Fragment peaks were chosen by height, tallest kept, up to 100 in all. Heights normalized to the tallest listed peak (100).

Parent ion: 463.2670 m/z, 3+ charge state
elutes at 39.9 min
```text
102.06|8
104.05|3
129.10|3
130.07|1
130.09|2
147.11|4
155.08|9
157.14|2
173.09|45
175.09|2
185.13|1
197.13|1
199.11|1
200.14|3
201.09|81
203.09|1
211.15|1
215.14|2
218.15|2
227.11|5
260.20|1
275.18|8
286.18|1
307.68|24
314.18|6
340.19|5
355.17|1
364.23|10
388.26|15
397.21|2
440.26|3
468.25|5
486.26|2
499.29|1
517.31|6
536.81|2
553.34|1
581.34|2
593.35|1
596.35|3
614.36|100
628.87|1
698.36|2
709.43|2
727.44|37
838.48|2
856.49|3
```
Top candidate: MALANADKEAILK
Posterior probability: 0.90
Competing matches: none close
Mods: none; Bonds covered: 5 of 12; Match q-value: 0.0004; Source protein: DegV family protein (CKN69_10285, A0A5F0MLK1); Position in protein: 133-145; Neutral mass: 1386.779 Da; Stretches of unproven order: A4-I11
Interpreted peaks:
102.06 → Imm-E
104.05 → Imm-M
129.10 → y1-18
130.09 → y1-17
147.11 → y1
175.09 → a2
203.09 → b2
260.20 → y2
536.81 → y10^2+
593.35 → y11^2+
628.87 → y12^2+

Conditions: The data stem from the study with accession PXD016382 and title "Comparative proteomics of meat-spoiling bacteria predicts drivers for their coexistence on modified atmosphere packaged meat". Sample details: material: bacterial cells; medium: meat simulation medium; time: exponential growth phase. Proteolytic enzyme: trypsin. Spectra from Q Exactive HF-X, fragmentation method HCD.